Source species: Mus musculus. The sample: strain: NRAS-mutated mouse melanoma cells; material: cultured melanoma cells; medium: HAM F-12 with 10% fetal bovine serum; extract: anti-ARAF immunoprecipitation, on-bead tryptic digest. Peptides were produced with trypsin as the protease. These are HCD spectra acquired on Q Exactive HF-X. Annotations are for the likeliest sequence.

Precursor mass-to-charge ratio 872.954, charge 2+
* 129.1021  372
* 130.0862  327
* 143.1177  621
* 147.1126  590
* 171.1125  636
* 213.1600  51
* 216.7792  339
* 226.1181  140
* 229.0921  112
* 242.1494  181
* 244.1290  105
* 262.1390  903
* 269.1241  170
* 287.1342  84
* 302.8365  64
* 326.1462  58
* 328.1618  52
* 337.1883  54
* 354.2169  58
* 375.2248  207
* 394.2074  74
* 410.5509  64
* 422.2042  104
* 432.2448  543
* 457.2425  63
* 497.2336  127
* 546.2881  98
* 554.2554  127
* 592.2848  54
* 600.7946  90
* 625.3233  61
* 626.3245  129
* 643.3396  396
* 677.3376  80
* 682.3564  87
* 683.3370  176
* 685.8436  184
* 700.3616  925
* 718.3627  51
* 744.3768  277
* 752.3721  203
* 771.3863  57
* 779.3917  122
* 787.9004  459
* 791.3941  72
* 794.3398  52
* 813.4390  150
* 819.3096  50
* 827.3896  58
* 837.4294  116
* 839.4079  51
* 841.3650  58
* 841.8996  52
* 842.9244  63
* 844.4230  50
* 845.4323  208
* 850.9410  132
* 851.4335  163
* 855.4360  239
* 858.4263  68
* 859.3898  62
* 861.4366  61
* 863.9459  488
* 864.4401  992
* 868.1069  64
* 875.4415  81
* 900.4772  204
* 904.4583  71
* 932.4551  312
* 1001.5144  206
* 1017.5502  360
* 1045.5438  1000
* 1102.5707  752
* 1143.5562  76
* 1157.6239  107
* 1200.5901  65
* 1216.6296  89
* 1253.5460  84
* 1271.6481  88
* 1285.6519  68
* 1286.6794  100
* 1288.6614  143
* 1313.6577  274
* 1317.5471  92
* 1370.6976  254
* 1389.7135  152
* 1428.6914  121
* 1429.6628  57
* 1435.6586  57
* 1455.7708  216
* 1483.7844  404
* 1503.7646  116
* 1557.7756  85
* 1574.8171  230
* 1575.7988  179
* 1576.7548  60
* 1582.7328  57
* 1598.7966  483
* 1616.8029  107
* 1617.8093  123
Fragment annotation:
b10	1045.5438
prec-NH3++	864.4401
y7	700.3616
y2	262.1390
b11	1102.5707
b2	171.1125
a2	143.1177
y1	147.1126
y4	432.2448
prec-H2O++	863.9459
b16	1598.7966
y15++	787.9004
b15	1483.7844
y6	643.3396
y1-H2O	129.1021
a10	1017.5502
y1-NH3	130.0862
b9	932.4551
b7	744.3768
b13	1313.6577
b14	1370.6976
y15	1574.8171
a15	1455.7708
b8	845.4323
y3	375.2248
y10	1001.5144
y9	900.4772
y14++	752.3721
b14++	685.8436
b3	242.1494
y7-NH3	683.3370
internal GPN	269.1241
y13	1389.7135
y8	813.4390
y12	1288.6614
y6-NH3	626.3245
internal PNGLD	497.2336
y15-NH3++	779.3917
y16++	837.4294
y14	1503.7646
y11	1157.6239
y2-H2O	244.1290
y5	546.2881
y12-NH3	1271.6481
y7-H2O	682.3564
y15-NH3	1557.7756
internal ANT	287.1342
b14-NH3++	677.3376
b16-NH3++	791.3941
b5	457.2425
y6-H2O	625.3233
internal GPNG	326.1462
Top hit: AVANTMRTSLGPNGLDK [99%]
Formula: C72H125N23O25S
Cleavages seen: 16 of 16
Protein: T-complex protein 1 subunit epsilon (Cct5, P80316)
Residues: 43-59
Protein's organism: Mus musculus